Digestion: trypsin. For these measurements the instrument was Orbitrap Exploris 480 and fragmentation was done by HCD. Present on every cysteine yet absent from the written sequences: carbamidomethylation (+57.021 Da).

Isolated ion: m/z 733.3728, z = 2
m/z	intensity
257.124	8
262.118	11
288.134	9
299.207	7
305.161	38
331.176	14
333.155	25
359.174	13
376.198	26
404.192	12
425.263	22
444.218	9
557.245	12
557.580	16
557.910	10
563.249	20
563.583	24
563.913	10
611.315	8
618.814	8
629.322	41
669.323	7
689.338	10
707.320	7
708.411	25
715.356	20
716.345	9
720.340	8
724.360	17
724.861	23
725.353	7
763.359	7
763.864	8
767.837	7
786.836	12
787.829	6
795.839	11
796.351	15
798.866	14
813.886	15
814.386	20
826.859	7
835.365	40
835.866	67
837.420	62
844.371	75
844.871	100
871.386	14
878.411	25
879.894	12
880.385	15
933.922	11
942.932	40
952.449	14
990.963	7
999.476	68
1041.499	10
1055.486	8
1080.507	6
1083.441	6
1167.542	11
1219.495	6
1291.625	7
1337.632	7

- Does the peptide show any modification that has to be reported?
  No, there is none to report.

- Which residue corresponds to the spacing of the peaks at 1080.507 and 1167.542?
  Gap of 87.035 observed, consistent with residue mass 87.032 for serine (S).

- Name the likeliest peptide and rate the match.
  KGLSQDPEADLHR 99%

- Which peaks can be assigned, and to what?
  837.420: y7; 629.322: b6; 724.861: precursor-NH3^2; 425.263: y3; 724.360: precursor-H2O^2; 952.449: y8; 1167.542: y10; 1041.499: b10; 611.315: y5; 1291.625: b12; 299.207: b3; 1337.632: y12; 669.323: y12^2; 1080.507: y9

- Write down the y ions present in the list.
  y3, y5, y7, y8, y9, y10 and y12.